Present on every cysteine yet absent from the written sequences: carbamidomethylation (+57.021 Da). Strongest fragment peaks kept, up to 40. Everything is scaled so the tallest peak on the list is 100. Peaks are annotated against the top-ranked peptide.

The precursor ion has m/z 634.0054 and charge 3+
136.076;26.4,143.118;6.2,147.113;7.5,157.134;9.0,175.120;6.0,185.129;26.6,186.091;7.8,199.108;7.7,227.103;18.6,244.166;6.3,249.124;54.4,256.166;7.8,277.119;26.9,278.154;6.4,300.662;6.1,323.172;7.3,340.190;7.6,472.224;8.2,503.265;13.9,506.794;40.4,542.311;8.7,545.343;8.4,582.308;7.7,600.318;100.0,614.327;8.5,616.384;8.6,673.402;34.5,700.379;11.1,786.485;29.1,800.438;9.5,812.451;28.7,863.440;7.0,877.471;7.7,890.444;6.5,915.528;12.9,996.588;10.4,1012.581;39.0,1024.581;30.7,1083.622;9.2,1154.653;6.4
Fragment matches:
147.113	y1
249.124	a2
256.166	int GVV
277.119	b2
278.154	y2
300.662	y5(2+)
323.172	int PPQ
503.265	y4
600.318	y5
800.438	y7
812.451	y15(2+)
890.444	b8
Peptide: FESGVVRDPITVPPQMK, probable, 90%
Elemental formula: C85H138N22O25S
Monoisotopic mass: 1898.9924 Da
Mass error: +1.0 ppm
Share of listed intensity explained: 40%
Bond coverage: 7 of 16
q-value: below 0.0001
Order taken from the database: F1-E2, S3-D8, P9-I10, T11-V12, P14-Q15

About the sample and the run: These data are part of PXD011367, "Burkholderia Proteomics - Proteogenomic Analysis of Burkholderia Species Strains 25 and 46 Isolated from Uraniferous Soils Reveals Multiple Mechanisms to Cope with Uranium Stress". The sample is from Burkholderia sp. H5.7(2011). The proteins had been digested by trypsin. These spectra were measured on Q Exactive.